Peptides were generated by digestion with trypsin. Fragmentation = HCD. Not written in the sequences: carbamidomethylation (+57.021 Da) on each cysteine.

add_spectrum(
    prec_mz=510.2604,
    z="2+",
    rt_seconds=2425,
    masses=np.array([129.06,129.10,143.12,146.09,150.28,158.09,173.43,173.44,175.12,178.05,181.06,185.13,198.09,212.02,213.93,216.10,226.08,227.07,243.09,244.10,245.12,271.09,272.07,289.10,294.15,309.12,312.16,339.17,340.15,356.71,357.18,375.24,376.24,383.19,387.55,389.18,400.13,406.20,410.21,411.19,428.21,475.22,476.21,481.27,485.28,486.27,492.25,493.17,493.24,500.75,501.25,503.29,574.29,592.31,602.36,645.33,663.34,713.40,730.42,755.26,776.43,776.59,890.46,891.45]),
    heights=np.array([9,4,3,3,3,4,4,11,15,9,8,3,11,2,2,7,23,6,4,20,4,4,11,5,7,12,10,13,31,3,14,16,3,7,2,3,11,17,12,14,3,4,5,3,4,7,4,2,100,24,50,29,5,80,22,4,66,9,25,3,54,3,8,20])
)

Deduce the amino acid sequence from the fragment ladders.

The precursor at m/z 510.2604 with charge 2+ has a neutral mass of 1018.506 Da.

y series from the C-terminal end, starting value H2O + H+ (19.018):
y1 175.12: +156.10 = R
y(n) 406.20: +231.08 = tentatively A + C(+57.02), order unknown
y(n) 493.24: +87.04 = S
y(n) 592.31: +99.07 = V
y(n) 663.34: +71.03 = A
y(n) 776.43: +113.09 = L/I
y(n) 891.45: +115.02 = D
Last y ion to whole peptide (MH+): 128.06 = Q

Stepping through the b ions from the N-terminus, beginning from a proton (1.007):
b2 244.10: +243.09 = tentatively D + Q, or E + N, or G + W, order unknown
b3 357.18: +113.08 = L/I
b4 428.21: +71.03 = A

So far the sequence reads QDLAVS<gap 231.08>R, with masses in place of the unread parts. Leu and Ile weigh the same, so both are written L.

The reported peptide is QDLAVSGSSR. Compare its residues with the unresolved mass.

GSS accounts for the 231.08 gap (calc. 231.086).
Calculated mass 1018.504 Da; observed 1018.506 Da.

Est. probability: 99%
Matched peaks: 158.09 y1-NH3 | 175.12 y1 | 185.13 internal-LA | 216.10 a2 | 226.08 b2-H2O | 227.07 b2-NH3 | 244.10 b2 | 245.12 y2-NH3 | 339.17 b3-H2O | 340.15 b3-NH3 | 357.18 b3 | 389.18 y4-NH3 | 406.20 y4 | 410.21 b4-H2O | 411.19 b4-NH3 | 428.21 b4 | 475.22 y5-H2O | 476.21 y5-NH3 | 493.24 y5 | 501.25 p-H2O(2+) | 574.29 y6-H2O | 592.31 y6 | 645.33 y7-H2O | 663.34 y7 | 776.43 y8 | 891.45 y9
Probably mixed in: QCQVQSLR, 2+, precursor 509.76. Ions: 289.10 b2 | 375.24 y3 | 503.29 y4 | 602.36 y5 | 730.42 y6